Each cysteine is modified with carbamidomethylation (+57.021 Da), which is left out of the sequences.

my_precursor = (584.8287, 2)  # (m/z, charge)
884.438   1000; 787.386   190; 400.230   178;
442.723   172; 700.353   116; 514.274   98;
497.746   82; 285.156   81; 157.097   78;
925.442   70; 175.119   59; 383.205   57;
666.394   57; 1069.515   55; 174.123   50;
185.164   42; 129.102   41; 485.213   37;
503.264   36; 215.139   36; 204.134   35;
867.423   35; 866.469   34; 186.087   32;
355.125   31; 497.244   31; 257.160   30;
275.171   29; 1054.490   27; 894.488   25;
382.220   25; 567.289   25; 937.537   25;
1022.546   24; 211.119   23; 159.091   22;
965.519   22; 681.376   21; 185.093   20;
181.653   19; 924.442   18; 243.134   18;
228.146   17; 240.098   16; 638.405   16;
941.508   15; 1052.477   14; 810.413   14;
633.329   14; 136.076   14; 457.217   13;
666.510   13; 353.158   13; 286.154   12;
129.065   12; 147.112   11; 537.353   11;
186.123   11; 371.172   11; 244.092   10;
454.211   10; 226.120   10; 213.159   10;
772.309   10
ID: ARPVLEPMAGK - good, 90%
Mods: none
Molecular formula: C51H89N15O14S
Theoretical neutral mass: 1167.6434 Da
Matched intensity: 12%
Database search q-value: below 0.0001
From protein: Probable 3-hydroxyisobutyrate dehydrogenase (mmsB, P9WNY5)
Position in protein: 144-154
Organism: Mycobacterium tuberculosis
Neutral mass: 1167.643 Da
Residues whose order the peaks leave open: A1-R2, P3-L5
Annotated peaks: y1+ at 147.112, y2+ at 204.134, y3+ at 275.171, y5+ at 503.264, y9+ at 941.508, b2+ at 228.146, b5+ at 537.353, b6+ at 666.394, b7++ at 382.220, b8+ at 894.488, b9+ at 965.519, b10+ at 1022.546, y1-H2O+ at 129.102, y2-H2O+ at 186.123, y3-H2O+ at 257.160, b2-NH3+ at 211.119
Looks chimeric with: VGQPSWNPQR/2 at m/z 584.80, with b2+ at 157.097, y1+ at 175.119, b3+ at 285.156, y3+ at 400.230, y4+ at 514.274, y5+ at 700.353, y6+ at 787.386, y7+ at 884.438, y9+ at 1069.515

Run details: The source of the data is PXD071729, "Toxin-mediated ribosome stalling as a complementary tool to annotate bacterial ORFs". Sample species: Mycobacterium tuberculosis H37Rv. Protease: trypsin. Recorded on Orbitrap Eclipse.